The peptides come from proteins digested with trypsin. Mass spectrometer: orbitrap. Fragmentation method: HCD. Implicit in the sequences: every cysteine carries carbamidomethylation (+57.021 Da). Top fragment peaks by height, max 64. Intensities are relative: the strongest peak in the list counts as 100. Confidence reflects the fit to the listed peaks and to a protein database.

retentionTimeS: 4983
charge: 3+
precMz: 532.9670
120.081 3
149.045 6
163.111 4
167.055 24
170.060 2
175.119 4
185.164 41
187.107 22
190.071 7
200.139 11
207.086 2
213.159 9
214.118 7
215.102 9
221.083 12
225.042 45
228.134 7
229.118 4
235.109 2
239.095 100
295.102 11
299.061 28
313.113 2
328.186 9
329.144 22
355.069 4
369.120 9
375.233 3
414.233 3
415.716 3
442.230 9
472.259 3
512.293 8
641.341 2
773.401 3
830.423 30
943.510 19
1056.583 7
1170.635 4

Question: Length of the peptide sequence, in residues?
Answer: It has 14 residues.

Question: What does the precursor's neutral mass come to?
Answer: The m/z less the proton mass (1.00728), all multiplied by 3, is 1595.879 Da.

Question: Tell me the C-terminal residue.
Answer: R, that is, arginine.

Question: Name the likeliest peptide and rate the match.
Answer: VLDVNLLGNFHTVR [confident]

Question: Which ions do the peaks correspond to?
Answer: immonium F 120.08, y1+ 175.12, a2+ 185.16, b2+ 213.16, b3+ 328.19, internal DVN 329.14, y3+ 375.23, y7++ 415.72, internal LDVN 442.23, y8++ 472.26, y4+ 512.29, y6+ 773.40, y7+ 830.42, y8+ 943.51, y9+ 1056.58, y10+ 1170.64

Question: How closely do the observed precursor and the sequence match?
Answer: Calculation gives m/z 532.9667, hence an error of +0.5 ppm.

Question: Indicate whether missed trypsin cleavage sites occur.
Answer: Count: 0.

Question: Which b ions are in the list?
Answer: b2 and b3.